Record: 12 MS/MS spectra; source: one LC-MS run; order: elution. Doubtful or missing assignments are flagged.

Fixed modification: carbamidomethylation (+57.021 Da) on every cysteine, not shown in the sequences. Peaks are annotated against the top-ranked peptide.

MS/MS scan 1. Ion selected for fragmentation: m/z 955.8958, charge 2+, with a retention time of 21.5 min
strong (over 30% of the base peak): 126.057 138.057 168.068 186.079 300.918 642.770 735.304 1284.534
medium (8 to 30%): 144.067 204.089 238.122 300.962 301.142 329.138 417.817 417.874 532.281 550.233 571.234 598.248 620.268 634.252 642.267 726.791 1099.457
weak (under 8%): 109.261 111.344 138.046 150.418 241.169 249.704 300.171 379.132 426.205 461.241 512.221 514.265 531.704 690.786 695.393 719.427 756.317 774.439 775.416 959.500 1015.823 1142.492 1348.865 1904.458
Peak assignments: nothing assigned
Call: unidentified

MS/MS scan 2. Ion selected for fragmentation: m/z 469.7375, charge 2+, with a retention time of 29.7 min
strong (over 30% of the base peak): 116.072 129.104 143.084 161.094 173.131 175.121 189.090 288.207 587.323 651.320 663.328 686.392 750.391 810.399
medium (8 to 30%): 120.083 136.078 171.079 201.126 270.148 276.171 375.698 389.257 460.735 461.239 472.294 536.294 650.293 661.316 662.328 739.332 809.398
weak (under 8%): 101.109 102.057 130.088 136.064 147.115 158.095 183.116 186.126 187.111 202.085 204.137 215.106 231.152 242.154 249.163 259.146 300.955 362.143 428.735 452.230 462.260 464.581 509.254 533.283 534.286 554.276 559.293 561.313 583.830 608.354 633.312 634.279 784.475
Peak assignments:
| m/z | ion |
|---|---|
| 175.12 | y1 |
| 276.17 | y2 |
| 389.26 | y3 |
| 536.29 | y4 |
| 651.32 | y5 |
| 750.39 | y6 |
| 375.70 | y6++ |
| 189.09 | b2 |
| 158.10 | y1-NH3 |
| 259.15 | y2-NH3 |
| 472.29 | y4-CH4SO |
| 587.32 | y5-CH4SO |
| 633.31 | y5-H2O |
| 686.39 | y6-CH4SO |
| 171.08 | b2-H2O |
| 270.15 | b3-H2O |
| 161.09 | a2 |
| 460.74 | prec-H2O++ |
| 362.14 | internal VDM(ox) |
Call: STVDM(ox)ITR (probable)
Chemical formula: C37H67N11O15S | Calculated mass: 937.4539 Da | Source protein: ATP synthase gamma chain (atpG, A0AAW9JUX2) | Protein positions: 115-122

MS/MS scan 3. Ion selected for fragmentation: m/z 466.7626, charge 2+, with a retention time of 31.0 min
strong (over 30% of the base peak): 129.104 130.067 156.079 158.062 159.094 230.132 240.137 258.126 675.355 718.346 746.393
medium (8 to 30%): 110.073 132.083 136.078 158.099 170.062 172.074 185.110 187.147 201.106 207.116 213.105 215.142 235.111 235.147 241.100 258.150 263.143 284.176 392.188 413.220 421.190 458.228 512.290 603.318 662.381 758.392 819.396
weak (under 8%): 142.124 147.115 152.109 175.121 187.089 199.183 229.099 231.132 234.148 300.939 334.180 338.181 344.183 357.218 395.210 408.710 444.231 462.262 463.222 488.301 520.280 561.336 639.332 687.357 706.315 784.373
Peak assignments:
| m/z | ion |
|---|---|
| 147.12 | y1 |
| 234.15 | y2 |
| 462.26 | y4 |
| 561.34 | y5 |
| 662.38 | y6 |
| 172.07 | b2 |
| 129.10 | y1-H2O |
Call: GNVTVIDSK (favoured)
Probable second peptide in the scan: WAYVEKH (2+, m/z 466.74): y1 156.08, b2 258.13, y2 284.18, y3 413.22, b3 421.19, y4 512.29, y5 675.36, y6 746.39

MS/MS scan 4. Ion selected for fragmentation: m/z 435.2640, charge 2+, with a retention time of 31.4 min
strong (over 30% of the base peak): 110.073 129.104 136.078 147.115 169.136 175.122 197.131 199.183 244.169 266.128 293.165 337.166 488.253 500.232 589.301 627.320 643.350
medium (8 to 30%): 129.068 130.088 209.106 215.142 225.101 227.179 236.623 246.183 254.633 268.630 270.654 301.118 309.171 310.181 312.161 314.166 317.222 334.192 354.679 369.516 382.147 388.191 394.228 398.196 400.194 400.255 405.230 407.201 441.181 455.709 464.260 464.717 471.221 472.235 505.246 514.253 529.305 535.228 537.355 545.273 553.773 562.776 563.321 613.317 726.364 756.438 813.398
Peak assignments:
| m/z | ion |
|---|---|
| 147.12 | y1 |
| 244.17 | y2 |
| 529.31 | y5 |
| 643.35 | y6 |
| 756.44 | y7 |
| 227.18 | b2 |
| 129.10 | y1-H2O |
| 130.09 | y1-NH3 |
| 199.18 | a2 |
Call: IINGEVPK (probable)
Chemical formula: C39H68N10O12 | Calculated mass: 868.5018 Da
Probable second peptide in the scan: AGHAYIPVDSHTPSER (4+, m/z 434.97): b2 129.07, y1 175.12, b3 266.13, b4 337.17, y4 488.25, b5 500.23, y5 589.30, b6 613.32, y6 726.36, y7 813.40

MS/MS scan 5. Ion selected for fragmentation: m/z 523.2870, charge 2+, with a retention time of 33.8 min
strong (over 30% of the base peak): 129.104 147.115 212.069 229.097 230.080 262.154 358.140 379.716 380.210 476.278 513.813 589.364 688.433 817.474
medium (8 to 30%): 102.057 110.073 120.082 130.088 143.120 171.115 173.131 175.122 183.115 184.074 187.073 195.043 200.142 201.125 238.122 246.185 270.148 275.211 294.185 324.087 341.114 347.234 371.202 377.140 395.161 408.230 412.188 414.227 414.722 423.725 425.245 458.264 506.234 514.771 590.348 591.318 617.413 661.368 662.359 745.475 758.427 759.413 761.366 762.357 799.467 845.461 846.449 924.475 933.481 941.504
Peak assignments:
| m/z | ion |
|---|---|
| 147.12 | y1 |
| 246.19 | y2 |
| 347.23 | y3 |
| 476.28 | y4 |
| 589.36 | y5 |
| 688.43 | y6 |
| 817.47 | y7 |
| 229.10 | b2 |
| 358.14 | b3 |
| 129.10 | y1-H2O |
| 130.09 | y1-NH3 |
| 458.26 | y4-H2O |
| 799.47 | y7-H2O |
| 212.07 | b2-NH3 |
| 341.11 | b3-NH3 |
| 514.77 | prec-NH3++ |
| 102.06 | immonium E |
Call: NNEVIETVK (secure)
Chemical formula: C44H76N12O17 | Calculated mass: 1044.5451 Da | Source protein: Helix-turn-helix transcriptional regulator (RAK27_02745, A0AAW9JPQ9) | Protein positions: 273-281

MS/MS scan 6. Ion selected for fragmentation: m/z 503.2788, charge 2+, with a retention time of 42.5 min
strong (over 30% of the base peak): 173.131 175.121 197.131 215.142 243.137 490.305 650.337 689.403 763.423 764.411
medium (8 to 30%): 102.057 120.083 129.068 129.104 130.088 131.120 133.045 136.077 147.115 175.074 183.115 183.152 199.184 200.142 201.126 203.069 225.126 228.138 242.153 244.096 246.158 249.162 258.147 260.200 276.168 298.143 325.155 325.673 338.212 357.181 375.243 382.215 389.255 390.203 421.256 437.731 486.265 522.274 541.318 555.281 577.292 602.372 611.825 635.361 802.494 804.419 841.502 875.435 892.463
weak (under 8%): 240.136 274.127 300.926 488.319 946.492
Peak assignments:
| m/z | ion |
|---|---|
| 175.12 | y1 |
| 276.17 | y2 |
| 389.26 | y3 |
| 490.31 | y4 |
| 650.34 | y5 |
| 325.67 | y5++ |
| 763.42 | y6 |
| 382.22 | y6++ |
| 243.14 | b2 |
| 225.13 | b2-H2O |
| 338.21 | b3-H2O |
| 102.06 | a1 |
| 215.14 | a2 |
| 133.05 | immonium C(cam) |
Call: EILCTLTR (probable)
Chemical formula: C42H76N12O14S | Calculated mass: 1004.5325 Da | Source protein: Polyprenyl synthetase family protein (RAK27_00710, A0AAW9JWU0) | Protein positions: 314-321

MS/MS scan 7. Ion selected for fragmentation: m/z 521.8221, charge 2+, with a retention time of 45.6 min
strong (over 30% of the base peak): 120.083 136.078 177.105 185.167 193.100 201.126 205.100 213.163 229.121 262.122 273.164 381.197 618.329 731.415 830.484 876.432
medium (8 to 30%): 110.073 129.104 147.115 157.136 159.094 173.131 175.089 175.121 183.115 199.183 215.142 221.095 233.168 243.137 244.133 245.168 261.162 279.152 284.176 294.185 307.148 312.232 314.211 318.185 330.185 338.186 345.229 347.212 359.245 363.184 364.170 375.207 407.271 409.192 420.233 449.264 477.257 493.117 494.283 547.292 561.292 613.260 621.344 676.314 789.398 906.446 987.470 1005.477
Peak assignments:
| m/z | ion |
|---|---|
| 175.12 | y1 |
| 359.25 | y3 |
| 618.33 | y6 |
| 731.42 | y7 |
| 830.48 | y8 |
| 213.16 | b2 |
| 312.23 | b3 |
| 185.17 | a2 |
Call: VLVIGSDIAR (probable)
Chemical formula: C46H83N13O14 | Calculated mass: 1041.6182 Da | Source protein: Hydroxymethylglutaryl-CoA synthase (RAK27_11100, A0AAW9K688) | Protein positions: 133-142

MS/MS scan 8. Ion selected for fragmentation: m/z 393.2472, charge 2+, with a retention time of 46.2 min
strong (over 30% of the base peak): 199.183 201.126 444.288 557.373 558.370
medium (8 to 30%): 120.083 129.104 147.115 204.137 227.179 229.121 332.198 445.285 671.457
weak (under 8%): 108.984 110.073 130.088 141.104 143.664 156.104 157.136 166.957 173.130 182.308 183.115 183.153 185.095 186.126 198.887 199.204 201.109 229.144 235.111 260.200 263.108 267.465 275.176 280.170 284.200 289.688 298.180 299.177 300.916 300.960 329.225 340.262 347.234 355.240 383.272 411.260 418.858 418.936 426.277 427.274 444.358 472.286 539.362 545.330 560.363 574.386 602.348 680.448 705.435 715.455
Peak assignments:
| m/z | ion |
|---|---|
| 147.12 | y1 |
| 260.20 | y2 |
| 347.23 | y3 |
| 444.29 | y4 |
| 557.37 | y5 |
| 229.12 | b2 |
| 129.10 | y1-H2O |
| 130.09 | y1-NH3 |
| 329.23 | y3-H2O |
| 426.28 | y4-H2O |
| 539.36 | y5-H2O |
| 201.13 | a2 |
| 185.10 | internal PS |
| 199.18 | internal II-CO |
| 227.18 | internal II |
| 280.17 | internal IPS-H2O |
| 298.18 | internal IPS |
Call: DIIPSIK (probable)
Chemical formula: C36H64N8O11 | Calculated mass: 784.4695 Da | Source protein: Ethanolamine ammonia-lyase small subunit (eutC, A0AAW9JZT4) | Protein positions: 187-193

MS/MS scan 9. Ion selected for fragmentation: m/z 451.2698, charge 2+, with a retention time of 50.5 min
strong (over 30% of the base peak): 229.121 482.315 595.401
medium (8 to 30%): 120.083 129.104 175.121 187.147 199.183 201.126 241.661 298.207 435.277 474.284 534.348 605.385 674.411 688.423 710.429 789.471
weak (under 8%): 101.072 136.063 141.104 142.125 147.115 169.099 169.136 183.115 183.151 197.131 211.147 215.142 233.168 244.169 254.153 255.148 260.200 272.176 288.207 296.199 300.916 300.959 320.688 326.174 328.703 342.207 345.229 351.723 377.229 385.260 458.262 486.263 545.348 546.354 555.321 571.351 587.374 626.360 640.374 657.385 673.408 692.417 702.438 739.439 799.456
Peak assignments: nothing assigned
Call: no peptide assigned

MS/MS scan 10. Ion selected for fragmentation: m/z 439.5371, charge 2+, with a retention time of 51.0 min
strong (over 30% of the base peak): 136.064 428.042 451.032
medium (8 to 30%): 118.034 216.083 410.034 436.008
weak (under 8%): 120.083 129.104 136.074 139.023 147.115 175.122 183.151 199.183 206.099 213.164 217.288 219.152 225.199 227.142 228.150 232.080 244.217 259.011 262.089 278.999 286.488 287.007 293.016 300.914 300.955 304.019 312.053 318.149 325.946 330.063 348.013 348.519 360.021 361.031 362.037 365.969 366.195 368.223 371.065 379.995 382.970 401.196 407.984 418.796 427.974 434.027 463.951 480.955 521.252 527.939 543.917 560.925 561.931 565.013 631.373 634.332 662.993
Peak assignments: nothing assigned
Call: unassigned

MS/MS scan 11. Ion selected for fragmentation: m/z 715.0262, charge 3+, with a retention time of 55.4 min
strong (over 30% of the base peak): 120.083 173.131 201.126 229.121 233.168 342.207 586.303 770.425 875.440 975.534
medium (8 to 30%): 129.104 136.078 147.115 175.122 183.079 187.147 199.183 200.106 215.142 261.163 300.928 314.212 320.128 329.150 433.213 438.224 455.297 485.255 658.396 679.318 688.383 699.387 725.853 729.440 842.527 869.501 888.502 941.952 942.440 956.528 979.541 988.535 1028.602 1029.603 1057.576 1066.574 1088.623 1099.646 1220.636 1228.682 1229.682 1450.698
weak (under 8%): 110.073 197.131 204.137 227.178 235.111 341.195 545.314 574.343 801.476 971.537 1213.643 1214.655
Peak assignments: nothing assigned
Call: no reliable match

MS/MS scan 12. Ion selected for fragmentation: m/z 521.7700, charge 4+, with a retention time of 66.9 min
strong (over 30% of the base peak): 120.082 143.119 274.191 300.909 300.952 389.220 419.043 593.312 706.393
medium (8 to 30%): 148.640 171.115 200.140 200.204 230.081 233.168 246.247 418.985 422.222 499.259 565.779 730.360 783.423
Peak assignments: nothing assigned
Call: no reliable match

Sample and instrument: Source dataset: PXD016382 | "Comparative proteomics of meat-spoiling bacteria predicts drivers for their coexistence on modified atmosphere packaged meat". Sample conditions: material: bacterial cells; medium: meat simulation medium; time: exponential growth phase. Protease for the digest: trypsin. Precursors were fragmented using HCD; instrument: Q Exactive HF-X.